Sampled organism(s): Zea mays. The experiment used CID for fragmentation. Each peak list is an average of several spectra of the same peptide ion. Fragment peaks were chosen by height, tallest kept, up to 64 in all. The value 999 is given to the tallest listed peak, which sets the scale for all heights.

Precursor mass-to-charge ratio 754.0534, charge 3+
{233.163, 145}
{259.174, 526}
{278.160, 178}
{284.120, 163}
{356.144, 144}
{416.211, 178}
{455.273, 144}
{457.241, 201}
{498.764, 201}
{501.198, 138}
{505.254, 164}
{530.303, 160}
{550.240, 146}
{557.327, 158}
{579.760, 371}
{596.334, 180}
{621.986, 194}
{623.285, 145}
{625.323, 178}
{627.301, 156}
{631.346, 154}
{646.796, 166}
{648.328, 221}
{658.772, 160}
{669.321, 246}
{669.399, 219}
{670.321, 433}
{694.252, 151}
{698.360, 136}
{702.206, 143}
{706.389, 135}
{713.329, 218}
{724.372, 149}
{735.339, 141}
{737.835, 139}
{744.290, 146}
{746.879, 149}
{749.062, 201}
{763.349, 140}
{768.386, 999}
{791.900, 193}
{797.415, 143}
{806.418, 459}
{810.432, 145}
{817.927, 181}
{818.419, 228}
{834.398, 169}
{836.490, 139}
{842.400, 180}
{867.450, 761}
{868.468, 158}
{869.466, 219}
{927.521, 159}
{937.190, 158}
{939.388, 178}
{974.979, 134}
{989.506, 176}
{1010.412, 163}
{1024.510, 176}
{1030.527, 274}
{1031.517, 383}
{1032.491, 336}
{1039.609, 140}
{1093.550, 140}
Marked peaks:
- internal PAD, 284.120
- b4, 505.254
- y5, 669.321
- y6, 768.386
- a7, 806.418
- b7, 834.398
- y7, 867.450
- y7 iso1, 868.468
- y15-H2O++, 869.466
- y8, 1030.527
Suggested sequence: LYEVIDTPADIYVVMEYVK
Probability correct: 0.90
Alternatives: none found
Modified residues: none; Elemental formula: C106H162N20O32S; Calculated mass: 2259.1385 Da; Backbone bonds with an ion: 6 of 18; Order not fixed by the main ion series: L1-V4, I5-T7, P8-I11, M15-K19